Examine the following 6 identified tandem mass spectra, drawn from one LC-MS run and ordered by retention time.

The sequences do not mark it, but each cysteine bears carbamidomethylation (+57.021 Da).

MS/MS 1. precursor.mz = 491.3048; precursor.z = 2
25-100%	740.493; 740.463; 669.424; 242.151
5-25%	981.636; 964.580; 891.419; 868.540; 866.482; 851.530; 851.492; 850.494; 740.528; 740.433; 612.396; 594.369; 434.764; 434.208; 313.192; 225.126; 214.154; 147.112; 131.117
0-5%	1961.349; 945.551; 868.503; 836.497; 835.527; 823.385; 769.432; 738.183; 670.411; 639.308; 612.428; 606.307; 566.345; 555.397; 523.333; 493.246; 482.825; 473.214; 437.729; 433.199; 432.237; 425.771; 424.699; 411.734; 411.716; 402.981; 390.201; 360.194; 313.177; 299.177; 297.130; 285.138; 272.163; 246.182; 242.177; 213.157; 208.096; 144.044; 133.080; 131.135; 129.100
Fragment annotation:
- y(1)+, 147.112
- a(2)+, 214.154
- b(2)-NH3+, 225.126
- b(2)+, 242.151
- y(2)+, 246.182
- b(3)+, 313.192
- y(9)++, 434.764
- y(5)+, 555.397
- y(6)+, 612.396
- y(7)+, 669.424
- y(8)+, 740.463
- y(9)-NH3+, 851.492
- y(9)+, 868.540
Peptide: LQAGGPVLVK (secure)
Modifications: none
Explained intensity: 50%
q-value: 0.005
Measured neutral mass: 980.595 Da
Order taken from the database: P6-L8

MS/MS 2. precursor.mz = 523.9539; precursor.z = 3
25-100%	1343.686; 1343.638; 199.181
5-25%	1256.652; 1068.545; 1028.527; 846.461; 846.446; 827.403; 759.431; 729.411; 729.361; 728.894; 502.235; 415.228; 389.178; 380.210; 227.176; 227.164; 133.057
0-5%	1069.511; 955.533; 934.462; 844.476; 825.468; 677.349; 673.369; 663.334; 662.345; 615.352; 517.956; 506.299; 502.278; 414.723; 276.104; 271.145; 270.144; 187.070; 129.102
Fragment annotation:
- y(1)-H2O+, 129.102
- a(2)+, 199.181
- b(2)+, 227.176
- SGM internal, 276.104
- b(5)+, 502.278
- precursor-H2O+++, 517.956
- b(6)+, 615.352
- y(12)-H2O++, 663.334
- y(13)++, 728.894
- y(7)+, 827.403
- b(9)+, 955.533
- y(11)+, 1256.652
- y(12)+, 1343.686
Peptide: IISGMIKPDLPEEK (secure)
Modifications: none
Explained intensity: 56%
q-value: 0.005
Measured neutral mass: 1568.840 Da
Order taken from the database: G4-M5, P8-D9, L10-K14

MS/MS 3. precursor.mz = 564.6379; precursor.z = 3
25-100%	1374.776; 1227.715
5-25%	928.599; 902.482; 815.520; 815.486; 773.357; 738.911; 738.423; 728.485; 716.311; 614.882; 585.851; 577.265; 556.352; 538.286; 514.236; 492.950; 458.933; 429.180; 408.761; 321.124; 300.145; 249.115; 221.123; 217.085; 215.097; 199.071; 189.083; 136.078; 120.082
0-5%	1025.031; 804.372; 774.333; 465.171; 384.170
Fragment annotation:
- F immonium, 120.082
- b(2)-H2O+, 199.071
- b(2)+, 217.085
- y(12)+++, 458.933
- y(10)++, 585.851
- y(6)+, 728.485
- y(13)++, 738.423
- y(7)+, 815.520
- y(8)+, 928.599
- y(11)+, 1227.715
- y(12)+, 1374.776
Peptide: ESTFGNQLSVLVNKR (probable)
Modifications: none
Explained intensity: 54%
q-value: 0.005
Measured neutral mass: 1690.892 Da
Order taken from the database: E1-S2, N6-Q7, V10-R15

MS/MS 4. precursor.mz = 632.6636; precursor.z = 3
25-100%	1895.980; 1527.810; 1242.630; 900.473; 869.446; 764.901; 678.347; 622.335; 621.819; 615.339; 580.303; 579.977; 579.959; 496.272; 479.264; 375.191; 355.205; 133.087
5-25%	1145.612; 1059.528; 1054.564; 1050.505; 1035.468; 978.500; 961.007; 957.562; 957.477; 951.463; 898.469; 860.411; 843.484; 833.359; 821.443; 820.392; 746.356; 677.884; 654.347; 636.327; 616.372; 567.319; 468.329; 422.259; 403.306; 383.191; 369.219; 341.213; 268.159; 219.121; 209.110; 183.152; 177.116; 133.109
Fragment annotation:
- y(3)+, 355.205
- b(4)+, 369.219
- PLGD internal, 383.191
- y(9)++, 479.264
- y(17)+++, 579.977
- y(12)++, 621.819
- b(7)-H2O+, 636.327
- b(7)+, 654.347
- y(7)+, 843.484
- y(17)++, 869.446
- b(11)-H2O+, 978.500
- y(11)+, 1145.612
- y(12)+, 1242.630
- y(15)+, 1527.810
Peptide: TGPLGDLPSTGGDIFIHAK (probable)
Modifications: none
Explained intensity: 37%
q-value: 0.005
Organism: Opisthorchis viverrini
Measured neutral mass: 1894.969 Da
Order taken from the database: T1-G2, P3-L4, G5-L7, S9-T10, D13-I16, H17-K19

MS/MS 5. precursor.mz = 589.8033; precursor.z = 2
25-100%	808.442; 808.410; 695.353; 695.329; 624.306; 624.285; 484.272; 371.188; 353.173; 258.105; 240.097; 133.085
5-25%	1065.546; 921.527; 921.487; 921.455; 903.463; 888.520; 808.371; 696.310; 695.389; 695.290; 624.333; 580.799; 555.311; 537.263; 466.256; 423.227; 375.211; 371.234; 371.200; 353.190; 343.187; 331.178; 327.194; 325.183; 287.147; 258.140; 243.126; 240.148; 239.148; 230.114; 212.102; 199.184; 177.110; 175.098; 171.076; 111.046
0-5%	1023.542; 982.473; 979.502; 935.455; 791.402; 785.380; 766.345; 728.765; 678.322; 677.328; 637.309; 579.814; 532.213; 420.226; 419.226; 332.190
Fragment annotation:
- b(2)+, 171.076
- a(3)+, 230.114
- b(3)-H2O+, 240.097
- b(3)+, 258.105
- y(2)-H2O+, 258.140
- b(4)-H2O+, 353.173
- b(4)+, 371.188
- y(3)+, 423.227
- b(5)-H2O+, 466.256
- b(5)+, 484.272
- y(4)+, 537.263
- b(6)+, 555.311
- precursor-H2O++, 580.799
- y(5)+, 624.285
- b(7)-H2O+, 624.333
- y(6)-H2O+, 677.328
- y(6)+, 695.329
- y(7)+, 808.410
- b(9)+, 903.463
- y(8)+, 921.487
- y(10)+, 1065.546
Peptide: (ac)-AGSLIASNFEK (secure)
Modifications: acetylation on the N-terminus
Explained intensity: 53%
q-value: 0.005
Organism: Opisthorchis viverrini
Measured neutral mass: 1177.592 Da
Order taken from the database: E10-K11

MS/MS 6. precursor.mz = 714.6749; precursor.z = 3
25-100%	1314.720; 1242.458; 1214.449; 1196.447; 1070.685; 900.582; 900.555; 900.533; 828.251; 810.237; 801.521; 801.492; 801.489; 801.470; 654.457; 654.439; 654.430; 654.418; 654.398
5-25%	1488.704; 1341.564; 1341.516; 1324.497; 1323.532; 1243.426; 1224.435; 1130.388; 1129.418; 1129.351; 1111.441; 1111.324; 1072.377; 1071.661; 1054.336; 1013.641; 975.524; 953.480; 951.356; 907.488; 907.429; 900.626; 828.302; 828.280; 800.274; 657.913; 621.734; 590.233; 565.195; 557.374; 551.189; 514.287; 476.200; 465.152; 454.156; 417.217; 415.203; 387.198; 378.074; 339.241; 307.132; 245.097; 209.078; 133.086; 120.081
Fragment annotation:
- F immonium, 120.081
- y(5)+, 557.374
- y(6)+, 654.430
- y(7)+, 801.492
- b(7)-H2O+, 810.237
- b(7)+, 828.251
- y(8)+, 900.555
- y(9)+, 1013.641
- b(9)-H2O+, 1054.336
- y(10)+, 1070.685
- b(10)+, 1129.351
- a(11)+, 1214.449
- b(11)-H2O+, 1224.435
- b(11)+, 1242.458
- b(12)-H2O+, 1323.532
- b(12)+, 1341.516
Peptide: YGECCGTPM(ox)GIVFPGLVLR (probable)
Modifications: oxidation on M9
Explained intensity: 33%
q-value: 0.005
Measured neutral mass: 2141.003 Da
Order taken from the database: Y1-T7, P8-M9, G15-R19

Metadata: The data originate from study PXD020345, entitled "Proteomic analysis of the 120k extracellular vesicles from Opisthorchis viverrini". The sample originates from Opisthorchis viverrini. Sample conditions: material: 120k extracellular vesicles from adult worm excretory/secretory products; medium: RPMI 1640 with 1% glucose; fraction: gel slice 4. The proteins had been digested by trypsin. Instrument of acquisition: TripleTOF 6600.